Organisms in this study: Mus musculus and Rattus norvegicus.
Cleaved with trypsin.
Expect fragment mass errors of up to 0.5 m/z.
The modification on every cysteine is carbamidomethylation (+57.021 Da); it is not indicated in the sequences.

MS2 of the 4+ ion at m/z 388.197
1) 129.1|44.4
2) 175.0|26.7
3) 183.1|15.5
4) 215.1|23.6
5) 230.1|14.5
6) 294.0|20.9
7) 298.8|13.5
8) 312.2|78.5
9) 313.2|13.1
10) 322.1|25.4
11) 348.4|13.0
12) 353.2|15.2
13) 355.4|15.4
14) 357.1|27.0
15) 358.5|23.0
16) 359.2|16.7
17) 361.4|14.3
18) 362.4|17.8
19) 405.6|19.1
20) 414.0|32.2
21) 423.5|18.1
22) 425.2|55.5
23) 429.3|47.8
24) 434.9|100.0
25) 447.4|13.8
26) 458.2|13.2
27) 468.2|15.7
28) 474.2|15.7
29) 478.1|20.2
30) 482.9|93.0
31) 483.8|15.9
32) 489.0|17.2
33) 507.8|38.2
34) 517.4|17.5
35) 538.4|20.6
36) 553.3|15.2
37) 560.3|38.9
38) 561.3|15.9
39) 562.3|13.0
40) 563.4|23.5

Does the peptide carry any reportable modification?
None.

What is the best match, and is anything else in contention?
TKEVQHNCQLHR
Confidence: 0.99
Runners-up: none

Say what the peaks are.
m/z 175.0: y1
m/z 312.2: y2
m/z 425.2: y3
m/z 553.3: y4
m/z 414.0: y6 2+
m/z 482.9: y7 2+
m/z 230.1: b2
m/z 359.2: b3
m/z 458.2: b4
m/z 362.4: b6 2+
m/z 563.4: b9 2+

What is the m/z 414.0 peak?
Ion: y6 2+. m/z: 414.0. Corresponds to the last 6 residues (NCQLHR), charge 2+.

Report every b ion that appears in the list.
b2, b3, b4, b6 and b9.

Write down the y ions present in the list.
y1, y2, y3, y4, y6 and y7.

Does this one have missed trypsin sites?
1 (after K2).